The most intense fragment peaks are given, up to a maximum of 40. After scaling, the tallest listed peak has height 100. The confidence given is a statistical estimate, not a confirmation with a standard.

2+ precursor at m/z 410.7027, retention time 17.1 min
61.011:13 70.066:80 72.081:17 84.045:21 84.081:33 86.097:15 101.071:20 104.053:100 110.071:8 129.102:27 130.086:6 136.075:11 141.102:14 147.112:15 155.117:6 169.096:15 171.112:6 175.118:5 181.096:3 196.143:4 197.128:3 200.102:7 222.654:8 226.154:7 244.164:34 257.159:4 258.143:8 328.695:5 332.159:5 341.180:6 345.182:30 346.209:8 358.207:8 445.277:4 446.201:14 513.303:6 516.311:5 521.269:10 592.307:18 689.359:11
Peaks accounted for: immonium P 70.066, immonium K-NH3 84.081, immonium M 104.053, y(1)-H2O 129.102, y(1)-NH3 130.086, immonium Y 136.075, int. PA-CO 141.102, y(1) 147.112, int. PA 169.096, y(2)-H2O 226.154, y(2) 244.164, int. PAY 332.159, y(3)-NH3 341.180, y(6) 2+ 345.182, y(3) 358.207, int. PAYN 446.201, y(4) 521.269, y(5) 592.307, y(6) 689.359
ID: MPAYNPK
How sure: 0.99
Next best: none
Modifications: none
Precursor error: -4.9 ppm
Bonds covered: 6 of 6
Measured neutral mass: 819.391 Da

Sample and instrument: The sample was prepared from Nitrospira moscoviensis. Conditions of this sample: run type: fraction series; strain: M-1; genome: NZ_CP011801.1; material: cells; medium: NOB mineral salts medium with nitrite; setting: membrane bioreactor, steady state; extract: soluble protein fraction, high pH reversed-phase fractionated; fraction: high pH fraction 3. Enzyme used for proteolysis: trypsin. Recorded on Q Exactive.